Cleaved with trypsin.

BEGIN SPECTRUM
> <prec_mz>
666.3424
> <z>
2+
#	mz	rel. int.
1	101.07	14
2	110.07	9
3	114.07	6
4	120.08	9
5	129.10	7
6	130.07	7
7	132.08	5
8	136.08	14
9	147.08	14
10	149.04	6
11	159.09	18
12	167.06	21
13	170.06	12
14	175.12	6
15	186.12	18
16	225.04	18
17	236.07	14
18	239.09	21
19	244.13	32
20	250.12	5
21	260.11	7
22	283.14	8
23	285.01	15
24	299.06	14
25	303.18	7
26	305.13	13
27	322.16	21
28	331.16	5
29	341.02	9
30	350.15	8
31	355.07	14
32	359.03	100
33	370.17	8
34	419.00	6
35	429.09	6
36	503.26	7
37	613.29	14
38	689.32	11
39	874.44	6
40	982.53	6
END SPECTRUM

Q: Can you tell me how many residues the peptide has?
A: Residue count: 11.

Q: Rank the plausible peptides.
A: WYLQKPGQSPQ
Est. probability: 0.99
Close rivals: none in contention

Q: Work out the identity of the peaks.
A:
immonium Q	101.07
immonium Y	136.08
y1	147.08
immonium W	159.09
y2	244.13
int PGQ	283.14
a2	322.16
y3	331.16
b2	350.15
int PGQS	370.17
y6	613.29
y9	982.53

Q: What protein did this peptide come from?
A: Ig-like domain-containing protein (Igkvl10, A0A8I6AK51), residues 117 to 127; number of other genes with the same peptide: 10.

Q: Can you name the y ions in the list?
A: y1, y2, y3, y6 and y9.